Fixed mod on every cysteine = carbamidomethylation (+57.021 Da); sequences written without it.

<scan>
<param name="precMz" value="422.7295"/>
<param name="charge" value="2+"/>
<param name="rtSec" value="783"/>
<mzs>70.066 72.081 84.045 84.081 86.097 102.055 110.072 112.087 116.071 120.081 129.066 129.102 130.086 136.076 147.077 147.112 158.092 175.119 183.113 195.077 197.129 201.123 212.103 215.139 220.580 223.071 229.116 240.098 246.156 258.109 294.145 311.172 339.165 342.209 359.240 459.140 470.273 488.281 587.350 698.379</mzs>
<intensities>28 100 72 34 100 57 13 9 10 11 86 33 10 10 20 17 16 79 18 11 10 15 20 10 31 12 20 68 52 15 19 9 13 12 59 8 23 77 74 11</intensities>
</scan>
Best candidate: EQVEIAR (0.99)
Formula: C35H61N11O13; Calculated monoisotopic mass: 843.4450 Da; Matched intensity: 68%; Cleavages seen: 5 of 6; Protein match: GMP synthase [glutamine-hydrolyzing] (GUA1, P38625); Organism: Saccharomyces cerevisiae
Peaks accounted for:
175.119 y1 +R
246.156 y2 +A
359.240 y3 +I
488.281 y4 +E
587.350 y5 +V
258.109 b2 +EQ
158.092 y1-NH3
342.209 y3-NH3
470.273 y4-H2O
698.379 y6-NH3
240.098 b2-H2O
339.165 b3-H2O
102.055 a1
201.123 int(VE-CO)
229.116 int(VE)
72.081 immonium V
84.045 immonium E-H2O
86.097 immonium L/I
112.087 immonium R-NH3

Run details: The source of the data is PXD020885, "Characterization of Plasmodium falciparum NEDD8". Source species: Saccharomyces cerevisiae. For digestion, trypsin was used. Acquired on Q Exactive HF with HCD.